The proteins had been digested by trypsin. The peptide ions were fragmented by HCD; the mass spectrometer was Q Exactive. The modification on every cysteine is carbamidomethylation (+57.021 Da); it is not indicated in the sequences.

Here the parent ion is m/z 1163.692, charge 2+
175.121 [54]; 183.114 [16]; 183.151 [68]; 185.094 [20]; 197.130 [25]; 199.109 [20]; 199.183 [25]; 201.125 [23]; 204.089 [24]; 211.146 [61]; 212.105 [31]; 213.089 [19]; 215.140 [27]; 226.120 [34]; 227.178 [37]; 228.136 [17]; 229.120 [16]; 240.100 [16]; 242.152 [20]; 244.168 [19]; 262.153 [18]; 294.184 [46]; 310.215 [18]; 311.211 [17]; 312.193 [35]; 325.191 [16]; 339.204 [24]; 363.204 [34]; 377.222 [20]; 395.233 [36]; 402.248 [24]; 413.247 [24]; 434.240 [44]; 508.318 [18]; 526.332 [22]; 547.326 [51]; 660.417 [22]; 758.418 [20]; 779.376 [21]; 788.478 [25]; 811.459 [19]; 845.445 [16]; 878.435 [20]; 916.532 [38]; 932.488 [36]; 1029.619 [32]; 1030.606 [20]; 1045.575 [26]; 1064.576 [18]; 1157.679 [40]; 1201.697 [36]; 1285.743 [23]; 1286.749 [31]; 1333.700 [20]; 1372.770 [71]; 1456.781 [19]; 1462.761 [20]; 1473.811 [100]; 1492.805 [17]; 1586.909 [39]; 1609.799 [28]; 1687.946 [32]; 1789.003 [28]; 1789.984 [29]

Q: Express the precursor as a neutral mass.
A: 2325.369 Da, the result of (m/z minus 1.00728) times 2.

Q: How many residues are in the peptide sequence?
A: Residue count: 21.

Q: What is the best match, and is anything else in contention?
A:
- LLTPITTLTSQQIQQILASTR - 0.99

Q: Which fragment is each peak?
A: 175.12 = y1 | 363.20 = y3 | 434.24 = y4 | 547.33 = y5 | 660.42 = y6 | 788.48 = y7 | 916.53 = y8 | 1029.62 = y9 | 1157.68 = y10 | 1285.74 = y11 | 1372.77 = y12 | 1473.81 = y13 | 1586.91 = y14 | 1687.95 = y15 | 1789.00 = y16 | 227.18 = b2 | 1456.78 = y13-NH3 | 310.22 = b3-H2O | 199.18 = a2 | 294.18 = int LTP-H2O | 312.19 = int LTP | 413.25 = int TPIT | 526.33 = int PITTL | 1286.75 = y11 M+1

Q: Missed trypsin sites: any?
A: Missed cleavages: none.

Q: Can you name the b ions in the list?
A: b2.